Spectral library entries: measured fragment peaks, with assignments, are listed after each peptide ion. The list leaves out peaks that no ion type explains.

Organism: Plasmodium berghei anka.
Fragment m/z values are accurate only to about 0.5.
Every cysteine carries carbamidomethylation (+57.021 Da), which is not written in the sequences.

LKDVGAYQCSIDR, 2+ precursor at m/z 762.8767
136.04	6	imm. Y
158.05	3	y1-NH3
175.11	36	y1
225.10	5	b2-NH3
242.20	19	b2
272.10	19	y2-H2O
290.16	4	y2
339.16	5	b3-H2O
357.15	25	b3
358.18	5	b3 M+1
403.17	4	y3
428.23	8	a4
456.17	4	b4
471.17	4	y7 2+
490.17	7	y4
650.24	11	y5
706.30	9	y12 2+
778.29	15	y6
941.31	31	y7
942.30	6	y7 M+1
1012.29	21	y8
1013.33	5	y8 M+1
1052.36	5	y9-NH3
1069.36	100	y9
1070.39	25	y9 M+1
1168.43	50	y10
1169.43	14	y10 M+1
1265.43	3	y11-H2O
1266.44	6	y11-NH3
1283.47	98	y11
1284.44	29	y11 M+1
Match confidence: 0.99

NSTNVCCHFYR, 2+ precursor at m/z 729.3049
136.06	39	imm. Y
157.06	17	y1-H2O
174.05	22	a2
175.12	36	y1
185.01	15	b2-NH3
202.10	23	b2
285.12	24	b3-H2O
338.19	34	y2
399.08	20	b4-H2O
468.14	15	y3-NH3
485.17	32	y3
521.37	17	y7 2+
605.15	17	y4-NH3
622.38	30	y4
782.23	44	y5
942.28	100	y6
943.33	22	y6 M+1
1041.26	42	y7
1155.42	46	y8
1156.37	17	y8 M+1
1256.40	32	y9
Match confidence: 0.99

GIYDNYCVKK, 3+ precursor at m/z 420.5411
129.13	21	y1-H2O or y2-H2O 2+
136.11	100	imm. Y
143.10	85	a2
147.09	9	y1
171.09	6	b2
233.11	10	y5 3+
257.15	3	y2-H2O
275.18	10	y2
306.13	3	a3
349.19	3	y5 2+
374.18	6	y3
534.19	11	y4
535.20	3	y4 M+1
697.28	8	y5
698.20	4	y5 M+1
811.30	12	y6
812.22	6	y6 M+1
926.28	14	y7
927.28	9	y7 M+1
Match confidence: 0.99